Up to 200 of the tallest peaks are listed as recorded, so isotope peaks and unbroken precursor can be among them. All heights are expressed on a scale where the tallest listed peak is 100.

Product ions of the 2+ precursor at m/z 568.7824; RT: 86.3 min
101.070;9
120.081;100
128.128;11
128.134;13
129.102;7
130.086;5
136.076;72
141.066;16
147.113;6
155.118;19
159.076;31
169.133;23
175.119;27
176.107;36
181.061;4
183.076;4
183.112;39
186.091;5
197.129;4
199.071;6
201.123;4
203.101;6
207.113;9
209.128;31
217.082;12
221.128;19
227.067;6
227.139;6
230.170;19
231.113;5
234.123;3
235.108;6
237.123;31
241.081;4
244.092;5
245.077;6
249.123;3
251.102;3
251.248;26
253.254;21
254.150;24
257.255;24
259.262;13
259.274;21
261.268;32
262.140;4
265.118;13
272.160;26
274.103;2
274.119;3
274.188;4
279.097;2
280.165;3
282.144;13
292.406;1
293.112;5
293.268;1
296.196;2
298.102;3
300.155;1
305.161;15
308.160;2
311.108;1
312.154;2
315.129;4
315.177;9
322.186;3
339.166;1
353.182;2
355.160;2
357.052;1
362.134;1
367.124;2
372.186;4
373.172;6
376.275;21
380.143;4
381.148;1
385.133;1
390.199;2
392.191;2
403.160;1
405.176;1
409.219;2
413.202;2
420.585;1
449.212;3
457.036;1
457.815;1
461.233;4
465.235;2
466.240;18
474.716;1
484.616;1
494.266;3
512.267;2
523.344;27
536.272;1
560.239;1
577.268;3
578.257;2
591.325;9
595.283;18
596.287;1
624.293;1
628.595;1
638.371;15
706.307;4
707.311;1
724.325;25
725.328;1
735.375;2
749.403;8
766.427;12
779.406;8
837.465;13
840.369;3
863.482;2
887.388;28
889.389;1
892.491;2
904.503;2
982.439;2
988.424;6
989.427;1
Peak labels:
120.081	Imm-F
175.119	y1+
217.082	a2+
227.067	b2-H2O+
245.077	b2+
305.161	y2-NH3+
322.186	y2+
494.266	y4+
591.325	y5+
779.406	y7+
892.491	y8+
Assignment: EDISTPTAFR (0.98)
PTMs: none; Mass error: -0.6 ppm; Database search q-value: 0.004; Protein's organism: Mytilus galloprovincialis; Order taken from the database: E1-D2, S4-T5, T7-A8

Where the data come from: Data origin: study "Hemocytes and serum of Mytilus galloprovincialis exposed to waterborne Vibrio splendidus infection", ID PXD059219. This one is from Mytilus galloprovincialis. The sample: run type: fraction series; material: hemocytes; tmt mix: 5 control and 5 Vibrio splendidus infected pools; fraction: high pH fraction 1. Digestion of the proteins employed trypsin. Note that the instrument was LTQ Orbitrap Elite.